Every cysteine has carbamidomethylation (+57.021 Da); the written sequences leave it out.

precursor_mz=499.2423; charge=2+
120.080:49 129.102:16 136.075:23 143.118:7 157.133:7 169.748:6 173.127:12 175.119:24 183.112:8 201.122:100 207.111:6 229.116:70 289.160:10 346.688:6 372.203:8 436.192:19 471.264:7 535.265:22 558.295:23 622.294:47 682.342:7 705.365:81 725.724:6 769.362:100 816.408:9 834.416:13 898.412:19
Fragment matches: 175.119 (y1), 289.160 (y2), 436.192 (y3), 535.265 (y4), 622.294 (y5), 769.362 (y6), 898.412 (y7), 229.116 (b2), 471.264 (y4-CH4SO), 558.295 (y5-CH4SO), 705.365 (y6-CH4SO), 201.122 (a2), 120.080 (imm(F))
Top hit: VEFSVM[Oxidation]NR
Confidence in the match: 0.99
Elemental formula: C42H68N12O14S
Calculated monoisotopic mass: 996.4699 Da
Mass error: +0.2 ppm
Intensity explained: 81%
Precursor neutral mass: 996.470 Da
Stretches of unproven order: none

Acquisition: The digestion used trypsin. Fragmentation was carried out by HCD, with Orbitrap Exploris 480 as the instrument.